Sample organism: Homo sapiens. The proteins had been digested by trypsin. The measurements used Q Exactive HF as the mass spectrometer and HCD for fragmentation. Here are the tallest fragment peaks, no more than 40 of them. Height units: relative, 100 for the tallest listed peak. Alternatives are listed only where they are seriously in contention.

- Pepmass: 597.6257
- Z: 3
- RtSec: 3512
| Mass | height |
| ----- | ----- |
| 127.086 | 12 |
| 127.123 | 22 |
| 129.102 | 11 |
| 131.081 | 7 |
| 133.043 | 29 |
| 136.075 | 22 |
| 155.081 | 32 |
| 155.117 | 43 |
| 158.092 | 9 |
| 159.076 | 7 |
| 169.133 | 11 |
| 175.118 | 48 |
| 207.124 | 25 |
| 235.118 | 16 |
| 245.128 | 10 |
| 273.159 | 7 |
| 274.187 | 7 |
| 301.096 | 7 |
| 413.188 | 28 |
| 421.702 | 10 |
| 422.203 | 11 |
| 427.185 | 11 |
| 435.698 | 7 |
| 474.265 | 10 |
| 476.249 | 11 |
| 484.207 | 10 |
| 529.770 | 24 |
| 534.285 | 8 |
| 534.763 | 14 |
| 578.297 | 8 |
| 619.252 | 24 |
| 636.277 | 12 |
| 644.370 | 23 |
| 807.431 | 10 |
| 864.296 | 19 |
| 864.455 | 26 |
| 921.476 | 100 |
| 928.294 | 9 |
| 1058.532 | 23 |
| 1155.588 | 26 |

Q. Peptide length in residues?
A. Number of residues: 16.

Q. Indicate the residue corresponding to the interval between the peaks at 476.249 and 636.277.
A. The residue mass of cysteine (C) with carbamidomethylation is 160.031, which matches the gap of 160.028.

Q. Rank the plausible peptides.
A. [Delta:H(2)C(2)]-KYGTC[Carbamidomethyl]PHGGYGLGLER, probable

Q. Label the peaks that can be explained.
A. y1 (175.118), y4 (474.265), y6 (644.370), y7 (807.431), y8 (864.455), y9 (921.476), y10 (1058.532), y10++ (529.770), y11 (1155.588), y11++ (578.297), b1 (155.117), b4 (476.249), b5 (636.277), b7++ (435.698), y1-NH3 (158.092), b5-NH3 (619.252), b7-NH3++ (427.185), b9-NH3++ (484.207), a1 (127.123), GT-CO internal (131.081), GT internal (159.076), PH-CO internal (207.124), PH internal (235.118), imm(C(cam)) (133.043), imm(Y) (136.075)

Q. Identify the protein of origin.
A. Asparagine--tRNA ligase, cytoplasmic (NARS1, O43776), residues 507 to 522.

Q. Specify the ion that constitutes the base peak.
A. m/z 921.476 is labelled y9, which refers to the last 9 residues (GGYGLGLER), charge 1+.